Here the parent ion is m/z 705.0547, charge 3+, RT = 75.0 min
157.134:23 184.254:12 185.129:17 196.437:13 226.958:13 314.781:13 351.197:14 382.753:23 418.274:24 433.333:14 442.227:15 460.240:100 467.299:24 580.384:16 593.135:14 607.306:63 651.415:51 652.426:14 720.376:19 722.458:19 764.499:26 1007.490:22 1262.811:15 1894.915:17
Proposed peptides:
1) AIKGPLAIAAAETDAIFPSEK | fairly confident
Calculated mass: 2112.1467 Da
Precursor mass error: -2.1 ppm
Backbone bonds with an ion: 9 of 20
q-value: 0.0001
Taxon: Aspergillus brasiliensis
Measured neutral mass: 2112.142 Da
Order not fixed by the main ion series: A1-I2, K3-P5, A10-E12, T13-I16, P18-K21
Peak assignments:
ion	m/z
a2+	157.134
b2+	185.129
b8++	382.753
b9++	418.274
y4-H2O+	442.227
y4+	460.240
b5+	467.299
b6+	580.384
y5+	607.306
b7+	651.415
b8+	764.499
y9+	1007.490

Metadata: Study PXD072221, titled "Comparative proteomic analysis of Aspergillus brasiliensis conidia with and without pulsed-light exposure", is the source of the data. Organism(s): Aspergillus brasiliensis CBS 101740. Recorded for this sample: strain: CBS 101740; material: conidia; treatment: pulsed light; dose: 1.24 J/cm2. Proteins were cut into peptides with trypsin. The experiment used Q Exactive HF as its mass spectrometer.